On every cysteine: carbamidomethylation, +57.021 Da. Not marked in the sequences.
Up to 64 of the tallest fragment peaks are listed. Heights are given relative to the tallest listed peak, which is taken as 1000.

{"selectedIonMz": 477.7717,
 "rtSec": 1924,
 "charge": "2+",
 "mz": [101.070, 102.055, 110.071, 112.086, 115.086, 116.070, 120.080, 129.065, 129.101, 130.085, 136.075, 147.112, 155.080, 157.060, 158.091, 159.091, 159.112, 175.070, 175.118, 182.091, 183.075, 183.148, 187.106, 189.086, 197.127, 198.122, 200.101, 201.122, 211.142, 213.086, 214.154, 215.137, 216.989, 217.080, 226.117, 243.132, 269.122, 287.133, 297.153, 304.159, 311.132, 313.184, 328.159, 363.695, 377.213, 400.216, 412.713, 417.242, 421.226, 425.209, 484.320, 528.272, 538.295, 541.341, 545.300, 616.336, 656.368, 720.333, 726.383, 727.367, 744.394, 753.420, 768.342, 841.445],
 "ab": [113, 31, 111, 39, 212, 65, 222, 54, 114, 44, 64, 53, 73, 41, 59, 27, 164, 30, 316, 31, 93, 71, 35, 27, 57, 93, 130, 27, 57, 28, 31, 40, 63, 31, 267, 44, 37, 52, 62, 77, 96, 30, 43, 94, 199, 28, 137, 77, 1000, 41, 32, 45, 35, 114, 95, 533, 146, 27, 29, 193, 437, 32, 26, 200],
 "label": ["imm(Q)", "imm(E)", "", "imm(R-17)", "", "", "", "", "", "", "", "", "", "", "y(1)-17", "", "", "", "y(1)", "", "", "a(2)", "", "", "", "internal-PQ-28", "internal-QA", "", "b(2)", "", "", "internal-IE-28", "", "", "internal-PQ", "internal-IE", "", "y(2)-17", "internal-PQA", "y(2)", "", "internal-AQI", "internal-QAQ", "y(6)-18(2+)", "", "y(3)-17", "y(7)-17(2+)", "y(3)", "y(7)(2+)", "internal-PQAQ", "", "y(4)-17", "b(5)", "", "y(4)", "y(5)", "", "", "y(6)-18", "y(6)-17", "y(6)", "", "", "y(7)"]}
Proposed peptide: IPQAQIER
Conf.: 0.99
Modified residues: none | Calculated mass: 953.5294 Da | Share of listed intensity explained: 65% | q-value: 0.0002 | Organism: Brugia malayi | Residues whose order the peaks leave open: none

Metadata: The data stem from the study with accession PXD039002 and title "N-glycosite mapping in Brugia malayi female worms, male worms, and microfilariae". Derived from Brugia malayi. Experimental condition: material: microfilariae; time: microfilariae; treatment: PNGase F deglycosylation in 18O water; extract: total tryptic peptides (no enrichment). The sample was digested using trypsin. Instrument and fragmentation method: Q Exactive, HCD.